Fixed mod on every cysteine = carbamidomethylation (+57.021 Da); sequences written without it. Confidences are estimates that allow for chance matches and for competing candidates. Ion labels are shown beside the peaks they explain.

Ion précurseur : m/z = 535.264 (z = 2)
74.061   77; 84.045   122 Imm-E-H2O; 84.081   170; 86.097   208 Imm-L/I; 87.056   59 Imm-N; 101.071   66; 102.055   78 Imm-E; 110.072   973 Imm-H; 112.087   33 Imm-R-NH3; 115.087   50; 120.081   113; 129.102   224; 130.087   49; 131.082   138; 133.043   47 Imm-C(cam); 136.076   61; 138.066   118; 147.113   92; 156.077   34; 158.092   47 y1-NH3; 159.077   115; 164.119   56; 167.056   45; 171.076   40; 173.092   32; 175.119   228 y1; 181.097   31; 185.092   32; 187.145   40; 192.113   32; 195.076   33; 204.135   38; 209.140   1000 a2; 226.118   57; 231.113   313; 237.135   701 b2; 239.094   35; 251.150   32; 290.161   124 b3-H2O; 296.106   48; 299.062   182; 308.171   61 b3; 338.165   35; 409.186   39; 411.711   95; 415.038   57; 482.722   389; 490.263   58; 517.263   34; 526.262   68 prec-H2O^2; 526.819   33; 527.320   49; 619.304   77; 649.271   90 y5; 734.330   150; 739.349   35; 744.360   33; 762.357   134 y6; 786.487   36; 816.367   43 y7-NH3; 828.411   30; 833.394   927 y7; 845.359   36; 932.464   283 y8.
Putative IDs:
- HVAINCAER (99%)
Modifications: only the fixed ones; Elemental formula: C43H72N16O14S; Matched intensity: 60%; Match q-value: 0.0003; Protein's organism: Giardia intestinalis; Observed mass: 1068.513 Da; Order not fixed by the main ion series: N5-E8

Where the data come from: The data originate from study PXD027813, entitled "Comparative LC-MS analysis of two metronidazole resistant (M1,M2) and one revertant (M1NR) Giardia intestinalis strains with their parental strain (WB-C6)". The sample was prepared from Giardia lamblia ATCC 50803. The sample: material: trophozoite cells; medium: TYI-S-33; strain: WB-C6; genotype: parental, metronidazole sensitive. The protease used was trypsin. Fragment spectra were generated by HCD and measured on Q Exactive Plus.